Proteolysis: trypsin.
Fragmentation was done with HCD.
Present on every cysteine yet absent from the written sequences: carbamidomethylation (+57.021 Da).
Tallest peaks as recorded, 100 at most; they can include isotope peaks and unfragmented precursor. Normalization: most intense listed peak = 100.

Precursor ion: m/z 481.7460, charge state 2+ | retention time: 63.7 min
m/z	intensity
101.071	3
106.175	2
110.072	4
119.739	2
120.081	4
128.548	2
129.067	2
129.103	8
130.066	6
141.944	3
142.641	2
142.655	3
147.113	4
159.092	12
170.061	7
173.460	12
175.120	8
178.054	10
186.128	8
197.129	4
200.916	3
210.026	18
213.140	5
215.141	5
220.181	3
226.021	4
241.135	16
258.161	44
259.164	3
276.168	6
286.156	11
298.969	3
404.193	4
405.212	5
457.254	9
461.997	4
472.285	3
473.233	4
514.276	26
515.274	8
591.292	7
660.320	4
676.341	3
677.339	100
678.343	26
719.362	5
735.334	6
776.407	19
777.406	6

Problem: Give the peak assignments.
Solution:
* 175.12 = y1+
* 457.25 = y5+
* 514.28 = y6+
* 677.34 = y7+
* 776.41 = y8+
* 286.16 = b2+
* 660.32 = b6+
* 258.16 = a2+
* 473.23 = prec-NH3++
* 101.07 = internal GA-CO
* 129.07 = internal GA
* 159.09 = Imm-W
* 259.16 = a2+ 13C
* 678.34 = y7+ 13C
* 777.41 = y8+ 13C

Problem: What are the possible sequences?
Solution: WVYGPGGAR [firm, 99%]